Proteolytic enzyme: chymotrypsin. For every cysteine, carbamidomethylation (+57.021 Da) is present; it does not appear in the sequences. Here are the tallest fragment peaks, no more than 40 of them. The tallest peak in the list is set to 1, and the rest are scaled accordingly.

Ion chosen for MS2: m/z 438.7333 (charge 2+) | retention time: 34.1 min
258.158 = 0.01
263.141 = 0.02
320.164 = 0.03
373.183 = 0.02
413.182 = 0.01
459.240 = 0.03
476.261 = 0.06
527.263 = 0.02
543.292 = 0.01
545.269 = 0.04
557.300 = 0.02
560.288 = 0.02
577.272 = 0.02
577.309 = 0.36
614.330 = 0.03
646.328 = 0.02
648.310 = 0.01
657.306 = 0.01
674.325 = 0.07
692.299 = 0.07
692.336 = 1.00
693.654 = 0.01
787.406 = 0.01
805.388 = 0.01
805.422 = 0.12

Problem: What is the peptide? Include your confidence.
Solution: ALDTRGPF
Est. probability: 0.99
Alternative assignments: -

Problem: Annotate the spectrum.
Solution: 692.336 y6 | 577.309 y5 | 805.422 y7 | 674.325 y6-H2O | 476.261 y4 | 614.330 b6 | 459.240 y4-NH3 | 320.164 y3 | 557.300 b5 | 373.183 internal-DTR | 263.141 y2 | 560.288 y5-NH3 | 258.158 internal-TR | 787.406 y7-H2O

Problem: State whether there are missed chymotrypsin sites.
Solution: No cut occurred after L2, so the count is 1.

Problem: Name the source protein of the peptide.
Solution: Serine/threonine-protein phosphatase BSU1 (BSU1, Q9LR78), residues 180 to 187; it is shared, with other genes numbering 2.

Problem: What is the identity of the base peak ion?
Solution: At m/z 692.336: y6, corresponding to the last 6 residues (DTRGPF), charge 1+.